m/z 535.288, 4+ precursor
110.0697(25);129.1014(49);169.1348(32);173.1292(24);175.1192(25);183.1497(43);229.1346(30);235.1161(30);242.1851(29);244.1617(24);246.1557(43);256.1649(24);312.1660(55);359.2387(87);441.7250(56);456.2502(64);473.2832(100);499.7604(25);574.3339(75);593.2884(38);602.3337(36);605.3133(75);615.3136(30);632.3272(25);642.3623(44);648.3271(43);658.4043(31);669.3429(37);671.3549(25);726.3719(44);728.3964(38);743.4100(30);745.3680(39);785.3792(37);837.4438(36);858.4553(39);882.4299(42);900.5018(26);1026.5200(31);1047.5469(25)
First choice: IPPHHYIHVLDQNTNIAR
Chance of being right: 90%
Theoretical neutral mass: 2137.1181 Da
Cleavages seen: 7 of 17
Neutral mass: 2137.123 Da
Order taken from the database: I1-Y6, H8-N13
Fragment assignments: 110.0697 [imm(H)] | 175.1192 [y1] | 183.1497 [a2] | 246.1557 [y2] | 359.2387 [y3] | 456.2502 [y4-NH3] | 473.2832 [y4] | 574.3339 [y5] | 632.3272 [y11-NH3^2] | 648.3271 [internal-PHHYI] | 671.3549 [y6-NH3] | 745.3680 [b6] | 785.3792 [internal-PHHYIH] | 858.4553 [b7] | 1026.5200 [y9-H2O]

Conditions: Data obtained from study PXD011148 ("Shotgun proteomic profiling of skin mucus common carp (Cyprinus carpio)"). The sample was obtained from Cyprinus carpio. Sample details: material: skin mucus; treatment: Ichthyophthirius multifiliis exposure by cohabitation; time: 1 day post-exposure; group: exposed 1 day. Digestion of the proteins employed trypsin. Data acquired on TripleTOF 5600.